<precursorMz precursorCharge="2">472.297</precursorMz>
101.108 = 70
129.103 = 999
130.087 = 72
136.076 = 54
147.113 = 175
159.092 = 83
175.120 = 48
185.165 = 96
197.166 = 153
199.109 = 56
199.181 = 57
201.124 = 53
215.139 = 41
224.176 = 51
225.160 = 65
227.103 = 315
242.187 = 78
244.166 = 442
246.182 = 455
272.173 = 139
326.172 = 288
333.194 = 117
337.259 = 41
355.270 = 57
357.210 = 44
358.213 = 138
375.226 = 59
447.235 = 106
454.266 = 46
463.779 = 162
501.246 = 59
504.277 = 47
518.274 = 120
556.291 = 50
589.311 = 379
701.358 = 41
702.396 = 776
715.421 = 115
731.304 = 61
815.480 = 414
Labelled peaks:
  147.113 y1 +K
  333.194 y2 +W
  447.235 y3 +N
  518.274 y4 +A
  589.311 y5 +A
  702.396 y6 +I
  815.480 y7 +L
  242.187 b2 +KL
  355.270 b3 +I
  129.103 y1-H2O
  130.087 y1-NH3
  501.246 y4-NH3
  224.176 b2-H2O
  225.160 b2-NH3
  337.259 b3-H2O
  101.108 a1
  463.779 precursor-NH3++
  159.092 imm W
Proposed sequence: KLIAANWK (highly likely)
Modified residues: none
Elemental formula: C45H74N12O10
Cleavages seen: 7 of 7
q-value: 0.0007
Organism: Nitratidesulfovibrio vulgaris
Order not shown by the fragments: none

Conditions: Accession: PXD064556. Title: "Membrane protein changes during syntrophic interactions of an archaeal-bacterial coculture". The study covers Nitratidesulfovibrio vulgaris str. Hildenborough and Methanococcus maripaludis S2. Sample details: material: whole cells; medium: CCMA medium, anaerobic, 37 °C; time: stationary phase. Digestion of the proteins employed trypsin. MS instrument: Orbitrap Exploris 480 | fragmentation: HCD.